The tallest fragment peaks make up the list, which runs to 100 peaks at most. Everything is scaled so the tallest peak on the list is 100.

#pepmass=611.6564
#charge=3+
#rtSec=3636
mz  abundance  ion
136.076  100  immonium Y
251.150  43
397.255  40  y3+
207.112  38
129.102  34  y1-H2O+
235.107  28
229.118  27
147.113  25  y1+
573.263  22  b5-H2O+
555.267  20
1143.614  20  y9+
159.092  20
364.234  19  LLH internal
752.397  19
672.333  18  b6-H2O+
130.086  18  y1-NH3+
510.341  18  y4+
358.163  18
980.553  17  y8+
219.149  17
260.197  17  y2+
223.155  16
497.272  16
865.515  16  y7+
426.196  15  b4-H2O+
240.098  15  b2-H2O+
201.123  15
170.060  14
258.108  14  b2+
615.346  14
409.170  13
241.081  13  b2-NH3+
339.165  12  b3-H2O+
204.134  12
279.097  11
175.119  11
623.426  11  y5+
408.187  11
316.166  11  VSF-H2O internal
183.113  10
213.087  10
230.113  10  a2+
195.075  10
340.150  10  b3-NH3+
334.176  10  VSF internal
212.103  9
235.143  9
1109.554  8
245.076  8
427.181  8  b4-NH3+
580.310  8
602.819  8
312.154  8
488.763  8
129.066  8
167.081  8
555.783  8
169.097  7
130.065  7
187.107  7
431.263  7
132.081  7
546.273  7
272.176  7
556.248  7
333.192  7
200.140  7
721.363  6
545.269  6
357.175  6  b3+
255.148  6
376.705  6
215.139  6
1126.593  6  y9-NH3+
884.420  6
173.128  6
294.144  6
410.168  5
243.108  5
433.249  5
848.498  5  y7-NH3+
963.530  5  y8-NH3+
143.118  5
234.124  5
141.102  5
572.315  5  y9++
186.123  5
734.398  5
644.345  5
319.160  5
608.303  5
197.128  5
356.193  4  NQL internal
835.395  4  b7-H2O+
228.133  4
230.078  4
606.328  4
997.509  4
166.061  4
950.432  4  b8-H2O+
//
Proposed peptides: {"QEVSFVYDNQLLHLK": "near certain, 99%"}
Theoretical neutral mass: 1831.9468 Da
Precursor error: +0.3 ppm
Explained intensity: 44%
Bond coverage: 10 of 14
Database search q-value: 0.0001
Organism: Escherichia coli
Residues whose order the peaks leave open: Q1-E2, S4-V6, N9-Q10

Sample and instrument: This sample is of Escherichia coli origin. Proteins were proteolysed with trypsin. These are HCD spectra acquired on Q Exactive.